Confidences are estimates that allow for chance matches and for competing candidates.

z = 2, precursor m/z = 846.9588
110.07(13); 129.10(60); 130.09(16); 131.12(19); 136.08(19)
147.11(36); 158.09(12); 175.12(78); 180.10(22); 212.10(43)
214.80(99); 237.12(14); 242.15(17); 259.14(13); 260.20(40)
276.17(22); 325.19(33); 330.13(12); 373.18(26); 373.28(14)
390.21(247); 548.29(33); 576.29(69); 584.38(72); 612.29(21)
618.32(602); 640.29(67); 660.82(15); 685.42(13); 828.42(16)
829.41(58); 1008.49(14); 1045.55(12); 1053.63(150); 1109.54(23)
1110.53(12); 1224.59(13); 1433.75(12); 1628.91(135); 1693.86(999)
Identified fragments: imm. H at 110.07, y1-18 at 129.10, y1-17 at 130.09, y1 at 147.11, y2 at 260.20, y3 at 373.28, b6-64 at 576.29, y5 at 584.38, a6 at 612.29, b6 at 640.29, b13^2+ at 660.82, y6 at 685.42, b10 at 1008.49, b11-64 at 1045.55, y10 at 1053.63, b11 at 1109.54
Match: LM(+15.99)GQGHPTGLTPNLLK
P(correct): 0.90
Mods: oxidation on M2 | Chemical formula: C74H125N21O22S | Backbone bonds with an ion: 6 of 15 | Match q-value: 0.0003 | Observed mass: 1691.903 Da | Order not shown by the fragments: L1-H6, P7-L10, P12-N13

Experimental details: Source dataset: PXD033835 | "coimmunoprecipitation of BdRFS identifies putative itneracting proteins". Sample organism: Brachypodium distachyon. Sample details: material: leaf; health: healthy; extract: co-immunoprecipitation eluate, in-gel trypsin digest. Peptides were produced with trypsin as the protease. The peptides were measured on Q Exactive HF. Fragments with a clear isotope pattern were recalculated as singly charged ions.